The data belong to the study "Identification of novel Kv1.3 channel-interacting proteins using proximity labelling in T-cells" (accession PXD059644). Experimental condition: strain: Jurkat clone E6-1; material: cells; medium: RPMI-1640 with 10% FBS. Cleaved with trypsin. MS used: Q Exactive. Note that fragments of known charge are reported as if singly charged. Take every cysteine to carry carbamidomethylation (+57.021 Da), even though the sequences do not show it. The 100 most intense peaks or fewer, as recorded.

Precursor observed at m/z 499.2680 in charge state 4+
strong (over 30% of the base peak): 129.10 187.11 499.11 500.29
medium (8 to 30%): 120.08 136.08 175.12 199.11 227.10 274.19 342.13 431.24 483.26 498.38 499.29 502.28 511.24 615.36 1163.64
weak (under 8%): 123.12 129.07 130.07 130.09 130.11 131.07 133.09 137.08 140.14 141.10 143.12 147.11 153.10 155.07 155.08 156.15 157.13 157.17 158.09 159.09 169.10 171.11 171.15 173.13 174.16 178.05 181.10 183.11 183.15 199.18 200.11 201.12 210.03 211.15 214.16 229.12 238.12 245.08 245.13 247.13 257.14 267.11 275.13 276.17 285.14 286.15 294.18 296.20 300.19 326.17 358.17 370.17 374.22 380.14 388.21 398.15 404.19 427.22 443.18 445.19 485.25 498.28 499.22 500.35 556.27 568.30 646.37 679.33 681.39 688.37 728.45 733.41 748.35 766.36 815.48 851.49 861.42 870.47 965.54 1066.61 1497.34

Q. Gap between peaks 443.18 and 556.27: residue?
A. The match is leucine or isoleucine (L/I): gap 113.09, residue mass 113.08.

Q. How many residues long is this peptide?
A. 17 residues.

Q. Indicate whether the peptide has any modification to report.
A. None to report.

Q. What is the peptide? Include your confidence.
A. TPEDIFKPTNGIIHHFK
ID confidence: 99%

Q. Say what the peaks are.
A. imm(F) = 120.08 | y1-18 = 129.10 | y1-17 = 130.09 | y1-18 iso1 = 130.11 | y1 = 147.11 | a2 = 171.11 | b2-18 = 181.10 | b2 = 199.11 | y2-18 = 276.17 | y2 = 294.18 | y3 = 431.24 | b4 = 443.18 | b5 = 556.27 | y4 = 568.30 | y11^2 = 646.37 | y5 = 681.39 | y7 = 851.49 | y8 = 965.54 | y10 = 1163.64

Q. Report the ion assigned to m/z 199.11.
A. m/z 199.11 is assigned as b2, that is, the first 2 residues (TP), charge 1+.

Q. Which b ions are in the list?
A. b2, b4 and b5.

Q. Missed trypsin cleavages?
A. The peptide contains none.

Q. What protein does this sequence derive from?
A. Tumor necrosis factor alpha-induced protein 3 (TNFAIP3, P21580), residues 25 to 41.